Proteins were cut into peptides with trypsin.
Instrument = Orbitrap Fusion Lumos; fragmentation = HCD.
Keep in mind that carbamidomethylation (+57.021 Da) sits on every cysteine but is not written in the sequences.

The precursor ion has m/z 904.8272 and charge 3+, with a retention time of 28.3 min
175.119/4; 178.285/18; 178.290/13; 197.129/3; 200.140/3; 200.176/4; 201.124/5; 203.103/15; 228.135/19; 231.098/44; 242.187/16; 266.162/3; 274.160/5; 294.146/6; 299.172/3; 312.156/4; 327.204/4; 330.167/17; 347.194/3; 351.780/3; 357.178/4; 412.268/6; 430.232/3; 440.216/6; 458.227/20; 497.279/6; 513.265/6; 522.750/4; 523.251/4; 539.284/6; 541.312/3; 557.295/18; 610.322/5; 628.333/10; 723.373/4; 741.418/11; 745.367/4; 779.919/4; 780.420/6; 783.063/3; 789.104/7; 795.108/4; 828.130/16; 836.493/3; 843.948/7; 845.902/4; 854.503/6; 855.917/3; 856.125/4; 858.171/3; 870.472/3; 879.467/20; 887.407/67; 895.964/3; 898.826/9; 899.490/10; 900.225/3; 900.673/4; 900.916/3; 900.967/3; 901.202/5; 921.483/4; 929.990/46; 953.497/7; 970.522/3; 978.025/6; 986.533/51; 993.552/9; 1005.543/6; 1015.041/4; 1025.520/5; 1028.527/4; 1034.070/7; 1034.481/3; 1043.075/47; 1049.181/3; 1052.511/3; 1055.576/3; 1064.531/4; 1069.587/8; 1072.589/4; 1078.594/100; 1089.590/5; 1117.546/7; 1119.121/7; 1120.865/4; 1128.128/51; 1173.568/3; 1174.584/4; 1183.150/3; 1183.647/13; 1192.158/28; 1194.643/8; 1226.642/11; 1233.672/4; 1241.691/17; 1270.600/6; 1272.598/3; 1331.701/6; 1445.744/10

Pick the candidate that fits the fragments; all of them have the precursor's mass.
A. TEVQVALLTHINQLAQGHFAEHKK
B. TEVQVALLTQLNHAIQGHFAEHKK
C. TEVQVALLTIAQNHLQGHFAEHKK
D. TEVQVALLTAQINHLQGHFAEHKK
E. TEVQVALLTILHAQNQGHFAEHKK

TEVQVALLTAQINHLQGHFAEHKK, option D.

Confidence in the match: secure, 99%
Matched peaks: VQ-CO internal = 200.140; a2 = 203.103; VQ internal = 228.135; b2 = 231.098; HK internal = 266.162; QVA internal = 299.172; b3-H2O = 312.156; VQV internal = 327.204; b3 = 330.167; EVQ internal = 357.178; y3 = 412.268; a4 = 430.232; b4-H2O = 440.216; b4 = 458.227; b5-H2O = 539.284; y4 = 541.312; b5 = 557.295; b6-H2O = 610.322; b6 = 628.333; y12 2+ = 723.373; b7 = 741.418; y13 2+ = 779.919; y13 2+ M+1 = 780.420; y21 3+ = 795.108; y22 3+ = 828.130; b8-H2O = 836.493; y14 2+ = 843.948; b8 = 854.503; y15 2+ = 879.467; precursor-H2O 3+ = 898.826; y16-NH3 2+ = 921.483; y16 2+ = 929.990; y8 = 953.497; y17-NH3 2+ = 978.025; y17 2+ = 986.533; y18-H2O 2+ = 1034.070; y18 2+ = 1043.075; y9-NH3 = 1064.531; y19-H2O 2+ = 1069.587; y19 2+ = 1078.594; y20-H2O 2+ = 1119.121; y20 2+ = 1128.128; y21-H2O 2+ = 1183.150; y21-NH3 2+ = 1183.647; y21 2+ = 1192.158; y10 = 1194.643; y22 2+ = 1241.691; y11 = 1331.701; y12 = 1445.744